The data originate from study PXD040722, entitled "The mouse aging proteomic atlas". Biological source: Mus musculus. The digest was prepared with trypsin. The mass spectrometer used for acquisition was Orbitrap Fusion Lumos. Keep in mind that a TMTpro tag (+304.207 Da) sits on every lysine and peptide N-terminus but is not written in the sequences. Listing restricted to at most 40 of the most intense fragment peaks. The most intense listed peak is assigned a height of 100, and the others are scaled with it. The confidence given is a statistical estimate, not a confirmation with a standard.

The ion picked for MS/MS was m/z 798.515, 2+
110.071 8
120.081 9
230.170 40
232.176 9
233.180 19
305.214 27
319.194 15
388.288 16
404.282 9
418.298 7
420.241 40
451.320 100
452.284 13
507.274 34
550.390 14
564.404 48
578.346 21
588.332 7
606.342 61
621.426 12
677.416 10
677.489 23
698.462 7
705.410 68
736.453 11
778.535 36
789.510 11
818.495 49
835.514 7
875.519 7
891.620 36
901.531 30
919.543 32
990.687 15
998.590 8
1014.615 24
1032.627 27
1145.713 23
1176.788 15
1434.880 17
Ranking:
#1 DSVVLTLLK - very strong, 99%
Molecular formula: C61[13C]14H132N12[15N]4O20
Calculated monoisotopic mass: 1595.0155 Da
Matched intensity: 76%
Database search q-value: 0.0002
Organism: Mus musculus
Order taken from the database: none
Peaks accounted for:
m/z 451.320: y(1)+
m/z 705.410: b(4)+
m/z 606.342: b(3)+
m/z 818.495: b(5)+
m/z 564.404: y(2)+
m/z 420.241: b(1)+
m/z 778.535: y(4)+
m/z 891.620: y(5)+
m/z 507.274: b(2)+
m/z 919.543: b(6)+
m/z 901.531: b(6)-H2O+
m/z 305.214: intact tag
m/z 1032.627: b(7)+
m/z 1014.615: b(7)-H2O+
m/z 677.489: y(3)+
m/z 1145.713: b(8)+
m/z 578.346: a(3)+
m/z 990.687: y(6)+
m/z 1176.788: y(8)+
m/z 789.510: prec-H2O++
m/z 677.416: a(4)+
m/z 588.332: b(3)-H2O+